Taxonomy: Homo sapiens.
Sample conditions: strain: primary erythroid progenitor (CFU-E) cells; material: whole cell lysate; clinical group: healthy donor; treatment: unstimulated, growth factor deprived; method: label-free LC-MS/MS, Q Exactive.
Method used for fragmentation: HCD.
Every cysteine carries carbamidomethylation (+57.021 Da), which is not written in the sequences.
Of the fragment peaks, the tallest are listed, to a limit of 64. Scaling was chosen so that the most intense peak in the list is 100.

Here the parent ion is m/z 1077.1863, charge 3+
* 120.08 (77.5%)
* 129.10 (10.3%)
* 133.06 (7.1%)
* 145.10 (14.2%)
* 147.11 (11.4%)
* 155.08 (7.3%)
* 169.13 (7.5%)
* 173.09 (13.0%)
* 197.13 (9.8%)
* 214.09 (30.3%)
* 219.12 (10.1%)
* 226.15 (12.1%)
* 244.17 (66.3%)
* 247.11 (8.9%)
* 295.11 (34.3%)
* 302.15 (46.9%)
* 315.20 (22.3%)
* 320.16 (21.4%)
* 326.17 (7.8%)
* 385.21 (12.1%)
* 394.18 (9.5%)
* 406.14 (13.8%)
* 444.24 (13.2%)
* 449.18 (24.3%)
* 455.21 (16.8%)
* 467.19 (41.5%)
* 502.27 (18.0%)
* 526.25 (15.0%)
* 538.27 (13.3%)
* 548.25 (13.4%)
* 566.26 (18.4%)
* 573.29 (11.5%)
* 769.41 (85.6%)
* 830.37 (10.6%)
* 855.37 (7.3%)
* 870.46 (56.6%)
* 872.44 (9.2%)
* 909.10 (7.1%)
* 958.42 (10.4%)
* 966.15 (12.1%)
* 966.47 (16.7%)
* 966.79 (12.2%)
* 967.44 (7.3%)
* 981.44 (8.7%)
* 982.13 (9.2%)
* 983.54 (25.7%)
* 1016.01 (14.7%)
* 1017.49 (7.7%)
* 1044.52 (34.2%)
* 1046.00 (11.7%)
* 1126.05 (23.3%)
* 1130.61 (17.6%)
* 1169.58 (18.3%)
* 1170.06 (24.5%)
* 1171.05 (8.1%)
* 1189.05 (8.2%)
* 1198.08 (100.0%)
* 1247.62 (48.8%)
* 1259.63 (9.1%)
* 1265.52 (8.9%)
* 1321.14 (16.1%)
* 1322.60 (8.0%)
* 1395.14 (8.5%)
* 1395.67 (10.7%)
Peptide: (+42.01)-DKATFMVGSYGPRPEEYEFLTPVEEAPK - fair; DK(+42.01)ATFMVGSYGPRPEEYEFLTPVEEAPK - speculative
The doubt is over which residue is modified.
From protein: Rho GDP-dissociation inhibitor 2 (ARHGDIB, P52566); Species: Homo sapiens; Neutral mass: 3228.537 Da
Assignments for the first candidate: 120.08 [immonium F] | 129.10 [y1-H2O+] | 145.10 [internal AT-CO] | 147.11 [y1+] | 155.08 [internal GP] | 169.13 [internal PV-CO] | 173.09 [internal AT] | 197.13 [internal PV] | 226.15 [y2-H2O+] | 244.17 [y2+] | 302.15 [internal ATF-H2O] | 315.20 [y3+] | 320.16 [internal ATF] | 326.17 [internal PVE] | 385.21 [y7++] | 444.24 [y4+] | 455.21 [internal PVEE] | 526.25 [internal PVEEA] | 573.29 [y5+] | 769.41 [y7+] | 870.46 [y8+] | 983.54 [y9+] | 1016.01 [y17++] | 1044.52 [y18++] | 1126.05 [y19++] | 1130.61 [y10+] | 1169.58 [y20++] | 1198.08 [y21++] | 1247.62 [y22++] | 1259.63 [y11+]